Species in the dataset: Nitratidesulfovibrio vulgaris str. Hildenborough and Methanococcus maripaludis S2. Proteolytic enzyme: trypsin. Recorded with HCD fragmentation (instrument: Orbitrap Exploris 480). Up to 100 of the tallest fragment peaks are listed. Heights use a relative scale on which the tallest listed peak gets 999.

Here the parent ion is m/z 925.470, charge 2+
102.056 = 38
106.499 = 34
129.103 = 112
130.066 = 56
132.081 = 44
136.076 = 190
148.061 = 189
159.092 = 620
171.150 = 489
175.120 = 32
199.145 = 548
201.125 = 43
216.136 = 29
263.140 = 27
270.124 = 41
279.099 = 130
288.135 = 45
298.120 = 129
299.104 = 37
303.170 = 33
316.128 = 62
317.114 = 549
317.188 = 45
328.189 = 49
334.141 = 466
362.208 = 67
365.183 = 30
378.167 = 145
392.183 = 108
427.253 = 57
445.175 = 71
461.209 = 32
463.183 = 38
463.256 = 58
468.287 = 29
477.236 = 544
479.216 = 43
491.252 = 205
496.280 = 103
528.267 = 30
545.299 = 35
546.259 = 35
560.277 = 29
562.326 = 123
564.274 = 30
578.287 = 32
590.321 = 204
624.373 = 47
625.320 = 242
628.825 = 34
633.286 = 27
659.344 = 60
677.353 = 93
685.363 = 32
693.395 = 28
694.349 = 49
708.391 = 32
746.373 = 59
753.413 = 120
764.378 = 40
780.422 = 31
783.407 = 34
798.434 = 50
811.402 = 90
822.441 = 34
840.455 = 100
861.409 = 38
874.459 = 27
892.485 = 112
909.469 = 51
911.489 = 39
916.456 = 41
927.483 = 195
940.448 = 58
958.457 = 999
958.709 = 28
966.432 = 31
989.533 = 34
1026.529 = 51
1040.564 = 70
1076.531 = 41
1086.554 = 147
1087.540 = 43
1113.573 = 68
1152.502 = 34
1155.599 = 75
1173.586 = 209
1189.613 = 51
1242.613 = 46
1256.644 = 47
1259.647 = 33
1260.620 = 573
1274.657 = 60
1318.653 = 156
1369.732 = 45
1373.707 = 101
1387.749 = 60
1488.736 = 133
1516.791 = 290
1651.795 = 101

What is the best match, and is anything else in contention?
VVYDISSKPPSTIEWE
Match confidence: 99%
Could also be: n/a

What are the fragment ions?
- 102.056: imm. E
- 136.076: imm. Y
- 148.061: y1
- 159.092: imm. W
- 171.150: a2
- 199.145: b2
- 201.125: int. IS
- 216.136: int. SK
- 263.140: int. VY
- 279.099: int. YD
- 303.170: int. SSK
- 316.128: y2-H2O
- 334.141: y2
- 362.208: b3
- 378.167: int. VYD
- 392.183: int. YDI
- 445.175: y3-H2O
- 463.183: y3
- 477.236: b4
- 479.216: int. YDIS
- 491.252: int. VYDI
- 496.280: int. PPSTI
- 528.267: int. PSTIE
- 562.326: a5
- 578.287: y10-H2O^2
- 590.321: b5
- 625.320: int. PPSTIE
- 628.825: b12-H2O^2
- 659.344: b6-H2O
- 677.353: b6
- 685.363: b13-H2O^2
- 746.373: b7-H2O
- 764.378: b7
- 861.409: y7
- 874.459: b8-H2O
- 892.485: b8
- 916.456: parent-H2O^2
- 940.448: y8-H2O
- 958.457: y8
- 989.533: b9
- 1086.554: y9
- 1155.599: b11-H2O
- 1173.586: y10
- 1242.613: y11-H2O
- 1256.644: b12-H2O
- 1260.620: y11
- 1274.657: b12
- 1369.732: b13-H2O
- 1373.707: y12
- 1387.749: b13
- 1488.736: y13
- 1516.791: b14
- 1651.795: y14